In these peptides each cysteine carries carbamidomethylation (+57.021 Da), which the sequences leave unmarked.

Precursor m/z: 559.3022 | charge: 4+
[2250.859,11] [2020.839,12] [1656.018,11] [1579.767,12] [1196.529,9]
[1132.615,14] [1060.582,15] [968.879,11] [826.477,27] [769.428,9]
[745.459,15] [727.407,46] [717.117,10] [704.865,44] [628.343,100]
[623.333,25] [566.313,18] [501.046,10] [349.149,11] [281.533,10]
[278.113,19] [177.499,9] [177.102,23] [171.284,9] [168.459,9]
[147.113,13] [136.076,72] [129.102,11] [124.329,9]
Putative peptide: [+43.0058]-SRIIDVVYNASNNELVRTK - 35%
Interpreted peaks:
[2250.859,11][n/a] [2020.839,12][n/a] [1656.018,11][n/a] [1579.767,12][n/a] [1196.529,9][n/a]
[1132.615,14][n/a] [1060.582,15][y9] [968.879,11][n/a] [826.477,27][b7] [769.428,9][n/a]
[745.459,15][y6] [727.407,46][b6] [717.117,10][n/a] [704.865,44][y12(2+)] [628.343,100][b5]
[623.333,25][y11(2+)] [566.313,18][y10(2+)] [501.046,10][n/a] [349.149,11][internal YNA] [281.533,10][n/a]
[278.113,19][internal YN] [177.499,9][n/a] [177.102,23][n/a] [171.284,9][n/a] [168.459,9][n/a]
[147.113,13][y1] [136.076,72][imm. Y] [129.102,11][y1-H2O] [124.329,9][n/a]

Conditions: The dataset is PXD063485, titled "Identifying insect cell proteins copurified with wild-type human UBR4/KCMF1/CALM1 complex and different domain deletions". The sample material stems from Trichoplusia ni. Sample details: strain: High Five cells; material: purified recombinant human UBR4/KCMF1/CALM1 complex with copurified insect proteins; extract: HisTrap affinity and size-exclusion purification. The digesting enzyme was trypsin. Precursors were fragmented using HCD; instrument: Orbitrap Exploris 480.